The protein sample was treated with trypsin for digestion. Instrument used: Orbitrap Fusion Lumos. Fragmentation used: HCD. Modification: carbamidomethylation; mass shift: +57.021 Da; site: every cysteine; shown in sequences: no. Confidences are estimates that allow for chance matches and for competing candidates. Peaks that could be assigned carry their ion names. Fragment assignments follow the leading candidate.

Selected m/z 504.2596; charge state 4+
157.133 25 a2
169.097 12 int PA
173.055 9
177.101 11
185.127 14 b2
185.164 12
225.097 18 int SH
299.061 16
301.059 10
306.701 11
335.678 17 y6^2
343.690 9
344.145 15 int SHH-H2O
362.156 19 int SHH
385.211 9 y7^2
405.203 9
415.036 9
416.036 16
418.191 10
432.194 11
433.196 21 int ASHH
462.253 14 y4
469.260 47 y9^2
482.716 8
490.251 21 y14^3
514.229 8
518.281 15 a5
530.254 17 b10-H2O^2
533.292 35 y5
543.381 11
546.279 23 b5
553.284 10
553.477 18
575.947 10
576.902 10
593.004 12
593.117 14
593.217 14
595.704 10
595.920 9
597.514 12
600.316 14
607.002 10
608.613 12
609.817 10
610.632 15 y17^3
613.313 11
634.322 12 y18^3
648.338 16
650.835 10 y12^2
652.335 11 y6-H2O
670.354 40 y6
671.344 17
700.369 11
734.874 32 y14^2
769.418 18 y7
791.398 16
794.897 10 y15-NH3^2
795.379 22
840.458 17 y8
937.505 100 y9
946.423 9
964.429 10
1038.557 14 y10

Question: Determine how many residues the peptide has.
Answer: 19 residues.

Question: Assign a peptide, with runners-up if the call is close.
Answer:
* LASHHPADFTPAVHASLDK	high

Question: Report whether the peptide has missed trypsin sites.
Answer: No site was missed.

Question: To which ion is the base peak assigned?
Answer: Ion: y9. m/z: 937.505. Corresponds to the last 9 residues (PAVHASLDK), charge 1+.

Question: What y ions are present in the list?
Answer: y4, y5, y6, y7, y8, y9, y10, y12, y14, y17 and y18.

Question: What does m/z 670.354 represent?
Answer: The peak at m/z 670.354 is the ion y6, which here means the last 6 residues (HASLDK), charge 1+.